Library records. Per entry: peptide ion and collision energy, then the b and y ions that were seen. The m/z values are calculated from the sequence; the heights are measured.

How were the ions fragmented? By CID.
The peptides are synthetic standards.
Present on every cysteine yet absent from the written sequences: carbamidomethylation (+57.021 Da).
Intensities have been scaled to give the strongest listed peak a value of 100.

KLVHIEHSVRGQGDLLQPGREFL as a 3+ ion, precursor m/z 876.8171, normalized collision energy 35
279.170 [0.4](y2+) 296.202 [0.3](b5++) 311.171 [0.6](y5++)
341.255 [4.0](b3+) 359.698 [1.5](y6++) 408.213 [0.8](y3+)
429.253 [1.0](b7++) 478.314 [9.4](b4+) 480.269 [2.3](y8++)
522.303 [0.5](b9++) 536.811 [1.1](y9++) 564.314 [3.0](y4+)
591.398 [11.4](b5+) 594.325 [0.5](y10++) 600.354 [5.8](b10++)
621.336 [0.9](y5+) 622.835 [2.6](y11++) 692.894 [4.9](b12++)
715.375 [7.0](y13++) 718.388 [39.5](y6+) 720.440 [17.3](b6+)
721.405 [9.1](b13++) 778.918 [35.3](b14++) 793.426 [10.1](y14++)
835.460 [20.3](b15++) 842.960 [6.2](y15++) 846.447 [11.3](y7+)
857.499 [7.3](b7+) 886.476 [10.2](y16++) 892.002 [13.2](b16++)
944.531 [3.5](b8+) 955.006 [65.6](y17++) 956.032 [61.6](b17++)
959.531 [13.1](y8+) 1004.558 [0.9](b18++) 1019.527 [91.7](y18++)
1043.600 [3.2](b9+) 1072.615 [51.0](y9+) 1076.069 [84.6](y19++)
1144.598 [100.0](y20++) 1175.641 [0.6](b21++) 1187.642 [2.1](y10+)
1194.133 [39.0](y21++) 1199.701 [1.3](b10+) 1244.663 [3.1](y11+)
1250.675 [13.4](y22++) 1256.722 [1.7](b11+) 1372.722 [1.2](y12+)
1384.781 [0.2](b12+) 1429.743 [4.6](y13+) 1441.802 [0.3](b13+)
1556.829 [0.4](b14+) 1585.844 [0.1](y14+) 1669.913 [0.4](b15+)
1911.056 [0.1](b17+)

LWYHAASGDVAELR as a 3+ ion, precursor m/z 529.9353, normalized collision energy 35
175.119 [4.4](y1+) 209.126 [0.4](y3++) 244.645 [4.4](y4++)
288.203 [15.5](y2+) 294.179 [6.7](y5++) 300.171 [9.9](b2+)
336.169 [1.5](b5++) 351.693 [2.3](y6++) 371.687 [5.5](b6++)
380.203 [1.7](y7++) 415.203 [6.2](b7++) 417.246 [34.9](y3+)
423.719 [4.3](y8++) 443.714 [5.2](b8++) 459.238 [2.5](y9++)
463.234 [16.5](b3+) 488.283 [100.0](y4+) 494.757 [3.4](y10++)
501.227 [54.1](b9++) 550.762 [35.2](b10++) 563.286 [2.7](y11++)
586.280 [14.9](b11++) 587.351 [17.3](y5+) 600.293 [3.6](b4+)
644.818 [53.8](y12++) 650.801 [10.1](b12++) 671.330 [2.9](b5+)
702.378 [18.8](y6+) 707.344 [2.8](b13++) 737.857 [15.2](y13++)
742.367 [5.9](b6+) 759.400 [6.2](y7+) 829.399 [4.5](b7+)
846.432 [5.1](y8+) 886.421 [2.7](b8+) 917.469 [0.8](y9+)
988.506 [2.4](y10+) 1001.448 [19.4](b9+) 1100.516 [2.6](b10+)
1125.565 [0.1](y11+) 1171.553 [0.2](b11+)

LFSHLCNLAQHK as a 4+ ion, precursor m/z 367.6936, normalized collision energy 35
138.082 [0.1](y3+++) 147.113 [0.9](y1+) 161.761 [0.3](y4+++)
206.619 [0.8](y3++) 242.137 [0.7](y4++) 243.129 [1.0](b4++)
261.160 [4.1](b2+) 284.172 [0.9](y2+) 298.679 [0.7](y5++)
299.671 [0.2](b5++) 328.508 [2.5](y8+++) 348.192 [0.4](b3+)
355.701 [1.5](y6++) 374.194 [3.8](y9+++) 403.205 [64.2](y10+++)
412.230 [4.3](y3+) 435.716 [2.3](y7++) 436.708 [4.8](b7++)
441.221 [2.7](b11+++) 452.228 [100.0](y11+++) 483.267 [5.6](y4+)
485.251 [1.7](b4+) 492.258 [4.6](y8++) 493.250 [4.4](b8++)
528.768 [0.4](b9++) 560.788 [2.2](y9++) 596.352 [0.5](y5+)
598.335 [0.1](b5+) 604.304 [1.3](y10++) 710.394 [0.2](y6+)
758.365 [0.1](b6+) 872.408 [0.4](b7+) 985.492 [0.1](b8+)
1056.530 [0.1](b9+)

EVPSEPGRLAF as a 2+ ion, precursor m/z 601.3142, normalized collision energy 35
229.118 [1.1](b2+) 237.123 [0.7](y2+) 282.169 [0.1](y5++)
326.171 [0.1](b3+) 330.695 [0.1](y6++) 350.207 [0.4](y3+)
395.216 [0.4](y7++) 413.203 [0.3](b4+) 426.714 [0.2](b8++)
483.256 [1.8](b9++) 487.259 [100.0](y9++) 506.309 [2.9](y4+)
518.775 [10.1](b10++) 536.793 [0.2](y10++) 542.246 [3.0](b5+)
563.330 [0.2](y5+) 639.298 [0.2](b6+) 660.383 [17.6](y6+)
696.320 [0.1](b7+) 789.425 [1.3](y7+) 852.421 [0.4](b8+)
876.457 [0.5](y8+) 965.505 [1.2](b9+) 973.510 [5.9](y9+)
1036.542 [1.0](b10+)

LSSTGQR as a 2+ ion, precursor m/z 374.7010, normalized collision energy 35
175.119 [4.4](y1+) 201.123 [41.2](b2+) 231.127 [0.5](y4++)
274.643 [3.8](y5++) 288.155 [1.5](b3+) 303.178 [7.7](y2+)
318.159 [2.0](y6++) 360.199 [17.7](y3+) 389.203 [1.9](b4+)
446.225 [1.0](b5+) 461.247 [13.0](y4+) 548.279 [100.0](y5+)
574.283 [1.6](b6+) 635.311 [19.8](y6+)

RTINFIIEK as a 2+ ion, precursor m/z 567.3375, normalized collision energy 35
243.145 [4.8](b4++) 251.665 [0.1](y4++) 258.156 [37.7](b2+)
276.155 [22.8](y2+) 316.679 [3.7](b5++) 325.200 [0.1](y5++)
371.240 [3.4](b3+) 373.221 [6.7](b6++) 382.221 [0.1](y6++)
389.239 [26.9](y3+) 429.763 [2.2](b7++) 438.763 [0.1](y7++)
485.283 [11.5](b4+) 489.287 [0.5](y8++) 494.285 [1.1](b8++)
502.324 [6.1](y4+) 632.352 [43.4](b5+) 649.392 [3.5](y5+)
745.436 [89.6](b6+) 763.435 [2.3](y6+) 858.520 [100.0](b7+)
876.519 [2.1](y7+) 977.567 [4.2](y8+) 987.562 [64.0](b8+)

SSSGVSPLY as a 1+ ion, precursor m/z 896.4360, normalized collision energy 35
262.103 [0.2](b3+) 295.165 [7.6](y2+) 319.125 [0.6](b4+)
392.218 [100.0](y3+) 418.193 [2.4](b5+) 479.250 [90.3](y4+)
505.225 [20.0](b6+) 578.318 [2.2](y5+) 602.278 [4.0](b7+)
635.340 [7.6](y6+) 715.362 [63.9](b8+) 722.372 [41.7](y7+)
809.404 [0.8](y8+)

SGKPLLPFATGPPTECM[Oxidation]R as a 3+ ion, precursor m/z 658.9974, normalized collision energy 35
242.150 [0.6](b5++) 273.156 [2.4](b3+) 298.692 [0.2](b6++)
306.117 [0.7](y4++) 322.154 [0.3](y2+) 347.218 [1.7](b7++)
356.641 [0.6](y5++) 370.208 [0.5](b4+) 405.168 [3.7](y6++)
420.753 [1.5](b8++) 453.694 [100.0](y7++) 456.271 [7.7](b9++)
482.185 [28.9](y3+) 482.205 [28.9](y8++) 483.293 [9.3](b5+)
506.795 [9.6](b10++) 532.729 [18.6](y9++) 535.306 [12.8](b11++)
568.247 [4.3](y10++) 583.832 [4.6](b12++) 596.377 [17.0](b6+)
611.228 [8.7](y4+) 690.308 [14.3](y12++) 693.429 [1.9](b7+)
712.275 [2.2](y5+) 746.850 [2.5](y13++) 747.404 [3.5](b15++)
809.328 [10.9](y6+) 827.419 [1.4](b16++) 840.498 [4.6](b8+)
851.918 [5.1](y15++) 906.381 [34.8](y7+) 911.535 [7.9](b9+)
915.966 [8.6](y16++) 944.476 [1.7](y17++) 963.402 [8.6](y8+)
1012.583 [5.7](b10+) 1064.450 [2.9](y9+) 1069.604 [22.3](b11+)
1135.487 [0.9](y10+) 1282.555 [0.4](y11+) 1364.757 [0.2](b14+)

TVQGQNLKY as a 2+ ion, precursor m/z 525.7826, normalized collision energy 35
182.081 [31.9](y1+) 201.123 [22.6](b2+) 269.155 [1.5](y4++)
310.176 [22.1](y2+) 329.182 [17.5](b3+) 333.184 [1.6](y5++)
361.695 [1.9](y6++) 386.203 [8.8](b4+) 423.260 [17.4](y3+)
425.725 [100.0](y7++) 435.246 [70.8](b8++) 475.259 [8.5](y8++)
514.262 [7.7](b5+) 537.303 [5.4](y4+) 628.305 [5.8](b6+)
665.362 [4.0](y5+) 722.383 [36.7](y6+) 741.389 [31.5](b7+)
850.442 [73.1](y7+) 869.484 [34.8](b8+) 949.510 [0.1](y8+)

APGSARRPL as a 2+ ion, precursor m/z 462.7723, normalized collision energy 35
132.102 [0.1](y1+) 169.097 [10.2](b2+) 226.119 [4.2](b3+)
229.155 [25.7](y2+) 270.648 [0.3](b6++) 271.182 [0.5](y4++)
306.701 [4.2](y5++) 313.151 [24.1](b4+) 348.699 [100.0](b7++)
350.217 [18.3](y6++) 378.727 [20.6](y7++) 384.188 [5.4](b5+)
385.256 [20.7](y3+) 397.225 [87.1](b8++) 427.254 [50.5](y8++)
540.289 [10.6](b6+) 541.357 [4.1](y4+) 612.394 [1.8](y5+)
696.390 [17.1](b7+) 699.426 [3.8](y6+) 756.448 [9.4](y7+)
793.443 [0.8](b8+) 853.500 [0.5](y8+)

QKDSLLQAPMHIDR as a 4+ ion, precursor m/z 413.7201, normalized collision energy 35
129.084 [8.6](b2++) 175.119 [20.5](y1+) 202.119 [1.1](y3++)
224.448 [0.6](y5+++) 230.114 [4.1](b4++) 256.799 [12.0](y6+++)
257.161 [12.0](b2+) 270.648 [9.8](y4++) 280.478 [2.9](y7+++)
286.656 [16.3](b5++) 290.146 [4.0](y2+) 323.164 [30.0](y8+++)
336.168 [8.8](y5++) 343.198 [100.0](b6++) 360.859 [47.2](y9+++)
372.188 [3.6](b3+) 384.695 [88.8](y6++) 398.553 [39.6](y10+++)
403.230 [14.7](y3+) 407.227 [15.4](b7++) 417.217 [1.4](b11+++)
420.213 [81.0](y7++) 459.220 [3.7](b4+) 465.906 [1.8](y12+++)
491.272 [3.9](b9++) 540.289 [74.8](y4+) 540.785 [74.8](y9++)
572.304 [27.2](b5+) 597.327 [4.0](y10++) 625.322 [1.2](b11++)
640.843 [1.5](y11++) 671.329 [6.3](y5+) 685.388 [9.2](b6+)
698.356 [2.4](y12++) 739.377 [0.8](b13++) 768.382 [13.7](y6+)
813.446 [0.6](b7+) 839.419 [1.8](y7+) 884.484 [0.4](b8+)

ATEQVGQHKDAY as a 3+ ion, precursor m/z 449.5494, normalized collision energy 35
173.092 [7.7](b2+) 182.081 [1.2](y1+) 253.118 [0.4](y2+)
302.135 [0.8](b3+) 317.153 [0.7](y5++) 368.145 [0.4](y3+)
381.182 [0.5](y6++) 409.693 [8.3](y7++) 426.204 [9.4](b8++)
459.227 [3.8](y8++) 496.240 [0.5](y4+) 523.257 [5.9](y9++)
529.262 [1.4](b5+) 547.765 [0.7](b10++) 583.283 [2.4](b11++)
586.283 [0.2](b6+) 587.778 [100.0](y10++) 633.299 [1.0](y5+)
638.302 [16.1](y11++) 714.342 [0.1](b7+) 761.358 [0.1](y6+)
818.379 [0.3](y7+) 917.448 [0.1](y8+)